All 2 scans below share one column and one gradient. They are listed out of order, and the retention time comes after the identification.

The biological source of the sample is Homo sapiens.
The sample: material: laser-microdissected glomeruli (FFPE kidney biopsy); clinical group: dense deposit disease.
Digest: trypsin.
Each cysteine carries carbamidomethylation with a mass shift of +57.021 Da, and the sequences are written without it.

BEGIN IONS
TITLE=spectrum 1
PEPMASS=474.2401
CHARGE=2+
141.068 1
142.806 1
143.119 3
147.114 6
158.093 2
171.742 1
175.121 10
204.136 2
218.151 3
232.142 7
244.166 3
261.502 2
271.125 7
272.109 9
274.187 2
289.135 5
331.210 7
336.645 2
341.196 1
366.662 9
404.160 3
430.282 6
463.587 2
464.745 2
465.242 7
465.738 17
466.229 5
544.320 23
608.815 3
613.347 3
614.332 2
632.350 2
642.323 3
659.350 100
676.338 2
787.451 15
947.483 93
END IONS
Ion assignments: 175.12 = y1, 232.14 = y2, 331.21 = y3, 430.28 = y4, 544.32 = y5, 659.35 = y6, 787.45 = y7, 289.14 = b2, 404.16 = b3, 158.09 = y1-NH3, 642.32 = y6-NH3, 271.13 = b2-H2O, 272.11 = b2-NH3, 465.24 = p-H2O^2, 465.74 = p-NH3^2, 947.48 = p
Best hit: CKN(+0.98)NVVGR
Confidence: 0.99
Eluted at 15.9 min

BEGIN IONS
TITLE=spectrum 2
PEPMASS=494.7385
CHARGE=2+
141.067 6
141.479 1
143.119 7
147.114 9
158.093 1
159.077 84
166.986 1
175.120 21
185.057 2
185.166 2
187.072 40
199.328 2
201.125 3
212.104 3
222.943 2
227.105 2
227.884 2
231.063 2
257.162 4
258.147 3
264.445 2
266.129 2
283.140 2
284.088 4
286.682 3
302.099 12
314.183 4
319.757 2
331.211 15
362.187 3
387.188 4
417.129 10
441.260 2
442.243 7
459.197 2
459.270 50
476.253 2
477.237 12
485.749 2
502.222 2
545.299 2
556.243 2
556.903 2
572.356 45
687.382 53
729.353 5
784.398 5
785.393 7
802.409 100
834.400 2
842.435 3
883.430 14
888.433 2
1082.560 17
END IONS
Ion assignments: 175.12 = y1, 331.21 = y2, 459.27 = y3, 572.36 = y4, 286.68 = y4^2, 687.38 = y5, 802.41 = y6, 187.07 = b2, 302.10 = b3, 417.13 = b4, 158.09 = y1-NH3, 314.18 = y2-NH3, 441.26 = y3-H2O, 442.24 = y3-NH3, 784.40 = y6-H2O, 284.09 = b3-H2O, 159.08 = a2, 231.06 = internal-DD
Best hit: DADDLQK(+27.99)R
Confidence: 0.90
Eluted at 21.7 min